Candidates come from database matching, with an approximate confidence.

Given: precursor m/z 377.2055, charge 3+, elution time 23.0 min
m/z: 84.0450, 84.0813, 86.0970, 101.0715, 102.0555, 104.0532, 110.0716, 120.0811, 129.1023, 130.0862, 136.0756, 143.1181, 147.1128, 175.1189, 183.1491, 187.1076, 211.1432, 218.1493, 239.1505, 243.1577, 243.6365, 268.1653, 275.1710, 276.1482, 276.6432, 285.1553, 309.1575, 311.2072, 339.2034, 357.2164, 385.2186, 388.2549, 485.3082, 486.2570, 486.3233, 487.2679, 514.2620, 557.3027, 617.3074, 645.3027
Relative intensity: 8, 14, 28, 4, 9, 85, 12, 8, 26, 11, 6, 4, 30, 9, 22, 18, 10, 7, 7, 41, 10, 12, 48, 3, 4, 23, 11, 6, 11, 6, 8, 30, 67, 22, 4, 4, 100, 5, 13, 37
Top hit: VREEMPLGAK - 99%
Precursor mass error: -1.3 ppm
Protein's organism: Paracoccus denitrificans
Precursor neutral mass: 1128.595 Da
Peak annotations:
84.05	E-H2O immonium
84.08	K-NH3 immonium
86.10	L/I immonium
102.06	E immonium
104.05	M immonium
120.08	b2-NH3++
129.10	y1-H2O
130.09	y1-NH3
147.11	y1
183.15	internal-PL-CO
211.14	internal-PL
218.15	y2
239.15	b2-NH3
243.16	y5++
268.17	internal-PLG
275.17	y3
339.20	internal-PLGA
385.22	b3
388.25	y4
485.31	y5
514.26	b4
617.31	a5
645.30	b5

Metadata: The sample originates from Paracoccus denitrificans SD1. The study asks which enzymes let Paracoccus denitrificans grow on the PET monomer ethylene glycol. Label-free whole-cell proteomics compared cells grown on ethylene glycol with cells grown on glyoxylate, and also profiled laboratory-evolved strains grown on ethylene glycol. The protease here was trypsin. The peptide ions were fragmented by HCD; the mass spectrometer was Orbitrap Exploris 480.